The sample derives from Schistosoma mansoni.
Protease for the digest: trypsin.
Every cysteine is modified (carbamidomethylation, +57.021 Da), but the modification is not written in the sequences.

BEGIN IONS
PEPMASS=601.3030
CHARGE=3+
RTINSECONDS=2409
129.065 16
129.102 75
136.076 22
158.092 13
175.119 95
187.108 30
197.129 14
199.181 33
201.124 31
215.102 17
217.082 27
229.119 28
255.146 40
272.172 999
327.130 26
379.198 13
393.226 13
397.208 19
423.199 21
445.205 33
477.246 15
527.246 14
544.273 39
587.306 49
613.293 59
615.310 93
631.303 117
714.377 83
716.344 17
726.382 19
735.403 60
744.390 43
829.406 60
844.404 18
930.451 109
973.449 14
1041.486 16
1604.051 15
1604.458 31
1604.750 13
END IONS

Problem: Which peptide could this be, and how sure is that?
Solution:
  NSKDVSIQTDVDLDPR, 0.99

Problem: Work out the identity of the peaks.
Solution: y1 (175.119); y2 (272.172); y5 (615.310); y6 (714.377); y7 (829.406); y8 (930.451); b4 (445.205); b5 (544.273); b6 (631.303); b7 (744.390); y1-NH3 (158.092); y2-NH3 (255.146); y9-NH3 (1041.486); b5-NH3 (527.246); b6-H2O (613.293); b7-H2O (726.382); internal VS (187.108); internal SI (201.124); internal DV (215.102); internal TD (217.082); internal DL (229.119)

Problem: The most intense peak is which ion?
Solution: You are looking at y2 at m/z 272.172, which corresponds to the last 2 residues (PR), charge 1+.

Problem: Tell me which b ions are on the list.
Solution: b4, b5, b6 and b7.

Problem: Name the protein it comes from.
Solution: 13 kDa tegumental antigen Sm13 (Q94759), residues 32 to 47; number of other genes with the same peptide: 1.

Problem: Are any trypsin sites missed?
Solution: 1; cleavage was missed after K3.